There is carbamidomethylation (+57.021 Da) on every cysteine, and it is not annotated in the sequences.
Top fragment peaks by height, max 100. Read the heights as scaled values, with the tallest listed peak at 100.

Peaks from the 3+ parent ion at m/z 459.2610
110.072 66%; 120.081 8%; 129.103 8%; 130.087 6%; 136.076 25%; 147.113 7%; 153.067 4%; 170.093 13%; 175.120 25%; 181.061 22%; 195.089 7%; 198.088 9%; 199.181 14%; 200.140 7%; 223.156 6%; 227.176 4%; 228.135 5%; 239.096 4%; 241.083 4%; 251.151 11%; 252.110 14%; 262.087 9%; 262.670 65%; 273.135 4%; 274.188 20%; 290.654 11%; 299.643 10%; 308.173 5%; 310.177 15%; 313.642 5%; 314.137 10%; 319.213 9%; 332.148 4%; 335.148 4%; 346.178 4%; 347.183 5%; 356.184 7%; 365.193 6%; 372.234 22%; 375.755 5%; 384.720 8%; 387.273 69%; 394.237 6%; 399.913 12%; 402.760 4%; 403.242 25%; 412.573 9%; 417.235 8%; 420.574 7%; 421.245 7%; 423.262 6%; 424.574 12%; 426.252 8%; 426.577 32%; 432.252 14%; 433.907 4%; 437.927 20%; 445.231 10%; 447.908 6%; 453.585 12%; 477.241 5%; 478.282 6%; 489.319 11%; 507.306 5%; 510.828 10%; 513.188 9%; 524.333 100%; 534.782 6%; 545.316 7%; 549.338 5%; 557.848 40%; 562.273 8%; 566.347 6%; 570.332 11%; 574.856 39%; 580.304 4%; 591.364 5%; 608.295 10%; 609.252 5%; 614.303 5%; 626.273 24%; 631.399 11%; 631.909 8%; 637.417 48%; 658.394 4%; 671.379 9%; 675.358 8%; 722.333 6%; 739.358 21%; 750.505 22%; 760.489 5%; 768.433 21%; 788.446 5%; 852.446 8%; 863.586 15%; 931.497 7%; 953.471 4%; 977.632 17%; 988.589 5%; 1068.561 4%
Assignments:
| m/z | ion |
|---|---|
| 175.120 | y1 |
| 274.188 | y2 |
| 387.273 | y3 |
| 524.333 | y4 |
| 262.670 | y4++ |
| 637.417 | y5 |
| 319.213 | y5++ |
| 750.505 | y6 |
| 375.755 | y6++ |
| 863.586 | y7 |
| 977.632 | y8 |
| 489.319 | y8++ |
| 557.848 | y9++ |
| 372.234 | y9+++ |
| 421.245 | y10+++ |
| 262.087 | b2 |
| 513.188 | b4 |
| 626.273 | b5 |
| 313.642 | b5++ |
| 739.358 | b6 |
| 852.446 | b7 |
| 507.306 | y4-NH3 |
| 549.338 | y9-NH3++ |
| 198.088 | b2-CH4SO |
| 335.148 | b3-CH4SO |
| 562.273 | b5-CH4SO |
| 609.252 | b5-NH3 |
| 675.358 | b6-CH4SO |
| 722.333 | b6-NH3 |
| 788.446 | b7-CH4SO |
| 437.927 | precursor-CH4SO+++ |
| 453.585 | precursor-NH3+++ |
| 199.181 | int LL-CO |
| 200.140 | int NL-CO |
| 223.156 | int IH-CO |
| 227.176 | int LL |
| 228.135 | int NL |
| 251.151 | int IH |
| 252.110 | int HN |
| 365.193 | int HNL |
| 478.282 | int HNLL |
| 110.072 | Imm-H |
Best candidate: NM[Oxidation]HNLLIHLVR (confidence 99%)
Share of listed intensity explained: 59%; Bonds covered: 10 of 10; Organism: Homo sapiens; Neutral mass: 1374.761 Da; Order not fixed by the main ion series: none

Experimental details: The sample was prepared from Homo sapiens. How were the ions fragmented? By HCD.